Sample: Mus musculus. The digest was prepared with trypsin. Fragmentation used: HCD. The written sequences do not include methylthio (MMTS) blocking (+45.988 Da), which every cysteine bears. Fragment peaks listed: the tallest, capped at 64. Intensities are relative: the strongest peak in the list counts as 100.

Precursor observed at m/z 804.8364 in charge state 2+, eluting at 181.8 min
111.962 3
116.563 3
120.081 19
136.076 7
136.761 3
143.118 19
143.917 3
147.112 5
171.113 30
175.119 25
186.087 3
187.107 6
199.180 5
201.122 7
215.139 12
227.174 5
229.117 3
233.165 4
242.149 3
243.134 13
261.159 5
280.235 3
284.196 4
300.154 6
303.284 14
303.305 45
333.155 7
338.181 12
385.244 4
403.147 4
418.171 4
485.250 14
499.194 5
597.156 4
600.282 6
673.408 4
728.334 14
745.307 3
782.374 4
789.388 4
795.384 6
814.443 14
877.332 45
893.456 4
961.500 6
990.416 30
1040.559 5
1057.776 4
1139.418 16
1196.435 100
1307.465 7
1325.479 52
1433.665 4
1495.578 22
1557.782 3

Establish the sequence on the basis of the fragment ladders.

At charge 2+, a precursor m/z of 804.8364 gives a neutral mass of 1607.658 Da.

y-ion ladder, read starting at the C-terminus, from H2O plus a proton (19.018):
y1 175.119: +156.101 = R
y2 338.181: +163.062 = Y
y3 485.250: +147.069 = F
y4 600.282: +115.032 = D
y5 728.334: +128.052 = Q
y6 877.332: +148.998 = C(+45.99)
y7 990.416: +113.084 = L/I
y8 1139.418: +149.002 = C(+45.99)
y9 1196.435: +57.017 = G
y10 1325.479: +129.044 = E
y12 1495.578: +170.099 = a gap (could be A + V, or G + L/I, in either order)
Between the last y ion and the whole peptide (MH+): 113.09 = L/I

b ladder, starting at 1.007 for a proton, read from the N-terminus:
b2 171.113: +170.106 = a gap (could be A + V, or G + L/I, in either order)
b3 284.196: +113.083 = L/I

Between the cleavages of b 171.113 and y 1495.578, by the precursor mass: 57.02 = G

Match: IGLEGCLCQDFYR, calculated mass 1607.660 Da. Caveat: nothing in these steps tells L from I.

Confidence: 0.99
Ions assigned:
- F immonium, 120.081
- Y immonium, 136.076
- a2, 143.118
- b2, 171.113
- y1, 175.119
- internal LE-CO, 215.139
- internal LE, 243.134
- b3, 284.196
- internal GLE, 300.154
- y2, 338.181
- y3, 485.250
- y4, 600.282
- y5, 728.334
- y6, 877.332
- y7, 990.416
- y8, 1139.418
- y9, 1196.435
- y10-H2O, 1307.465
- y10, 1325.479
- y12, 1495.578